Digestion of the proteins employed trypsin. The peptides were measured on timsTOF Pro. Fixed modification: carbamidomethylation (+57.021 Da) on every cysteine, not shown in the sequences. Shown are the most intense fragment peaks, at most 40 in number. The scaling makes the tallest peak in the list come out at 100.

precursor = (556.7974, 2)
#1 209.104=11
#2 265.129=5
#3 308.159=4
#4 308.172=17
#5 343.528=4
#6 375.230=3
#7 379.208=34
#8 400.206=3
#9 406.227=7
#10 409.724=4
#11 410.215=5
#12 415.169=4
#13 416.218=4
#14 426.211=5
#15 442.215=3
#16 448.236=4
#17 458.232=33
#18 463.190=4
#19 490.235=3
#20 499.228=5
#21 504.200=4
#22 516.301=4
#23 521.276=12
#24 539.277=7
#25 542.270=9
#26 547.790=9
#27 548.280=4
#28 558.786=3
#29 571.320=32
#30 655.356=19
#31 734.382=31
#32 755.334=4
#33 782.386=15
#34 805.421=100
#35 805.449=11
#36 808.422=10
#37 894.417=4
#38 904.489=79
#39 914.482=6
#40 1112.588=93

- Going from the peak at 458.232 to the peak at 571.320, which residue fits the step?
  Difference 113.088, in line with leucine or isoleucine (L/I) (residue mass 113.084).

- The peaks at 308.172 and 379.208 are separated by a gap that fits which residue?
  The match is alanine (A): gap 71.036, residue mass 71.037.

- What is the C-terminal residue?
  Arginine, symbol R.

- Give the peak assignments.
  b2 209.104, b3 308.172, b4 379.208, y4 458.232, y9^2+ 521.276, b5 542.270, prec-18^2+ 547.790, prec-17^2+ 548.280, y5 571.320, b6 655.356, y6 734.382, y7 805.421, y8 904.489, prec 1112.588

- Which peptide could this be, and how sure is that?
  AHVAYLPEGR, probability 0.99

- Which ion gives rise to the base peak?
  The signal at m/z 805.421 is annotated y7: the last 7 residues (AYLPEGR), charge 1+.